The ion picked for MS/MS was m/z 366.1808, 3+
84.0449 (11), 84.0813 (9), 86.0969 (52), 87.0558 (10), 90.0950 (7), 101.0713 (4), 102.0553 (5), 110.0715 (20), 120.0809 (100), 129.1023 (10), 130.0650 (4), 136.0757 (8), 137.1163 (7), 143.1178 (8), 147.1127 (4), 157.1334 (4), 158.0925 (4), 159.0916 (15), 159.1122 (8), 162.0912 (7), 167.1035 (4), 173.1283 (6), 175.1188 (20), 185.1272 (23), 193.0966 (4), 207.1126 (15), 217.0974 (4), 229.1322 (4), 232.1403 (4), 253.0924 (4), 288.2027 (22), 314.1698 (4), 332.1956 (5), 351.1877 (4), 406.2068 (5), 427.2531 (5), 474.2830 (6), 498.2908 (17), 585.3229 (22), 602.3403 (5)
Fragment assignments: 86.0969 [imm L/I] | 585.3229 [y5-NH3] | 288.2027 [y2] | 110.0715 [imm H] | 175.1188 [y1] | 159.0916 [imm W] | 84.0449 [imm Q-NH3] | 87.0558 [a1] | 474.2830 [y3] | 602.3403 [y5] | 229.1322 [y3-NH3²⁺] | 158.0925 [y1-NH3] | 101.0713 [imm Q]
Proposed peptide: NQDHGAWLR
Confidence: almost certain, 98%
Share of listed intensity explained: 41%
Protein match: Cell migration-inducing and hyaluronan-binding protein (CEMIP, Q8WUJ3)
Position in protein: 789-797
Order taken from the database: N1-H4, G5-A6

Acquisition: Organism(s): Homo sapiens. Experimental condition: material: eutopic endometrial stromal cells; method: SILAC spike-in standard, Q Exactive LC-MS/MS. Proteins were digested with trypsin. MS2 fragmentation method: HCD.